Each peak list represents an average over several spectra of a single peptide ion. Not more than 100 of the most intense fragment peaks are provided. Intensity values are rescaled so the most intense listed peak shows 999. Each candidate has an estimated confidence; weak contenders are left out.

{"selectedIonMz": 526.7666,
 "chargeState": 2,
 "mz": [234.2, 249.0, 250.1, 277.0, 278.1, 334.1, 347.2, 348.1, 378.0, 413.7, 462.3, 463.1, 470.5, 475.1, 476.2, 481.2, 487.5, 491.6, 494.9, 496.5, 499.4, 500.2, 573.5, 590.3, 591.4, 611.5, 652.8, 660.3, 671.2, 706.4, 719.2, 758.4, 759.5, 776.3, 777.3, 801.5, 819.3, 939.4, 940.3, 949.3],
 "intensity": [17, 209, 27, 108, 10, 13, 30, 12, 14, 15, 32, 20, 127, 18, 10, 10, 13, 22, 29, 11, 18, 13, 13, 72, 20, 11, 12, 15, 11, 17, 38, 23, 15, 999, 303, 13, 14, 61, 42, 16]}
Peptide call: LYGEQDLSK
Confidence: 0.99
Other possibilities: none found
Bonds covered: 6 of 8 | Species: Schizosaccharomyces pombe | Stretches of unproven order: L7-K9
Interpreted peaks: 249.0 -> a2 | 277.0 -> b2 | 347.2 -> y3 | 462.3 -> y4 | 470.5 -> y8++ | 590.3 -> y5 | 719.2 -> y6 | 758.4 -> y7-H2O | 776.3 -> y7 | 777.3 -> y7 isotope | 939.4 -> y8 | 940.3 -> y8 isotope

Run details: Sample: Schizosaccharomyces pombe. The technique used to fragment the peptides was CID. Low-resolution MS/MS; allow 0.5 m/z on fragment masses.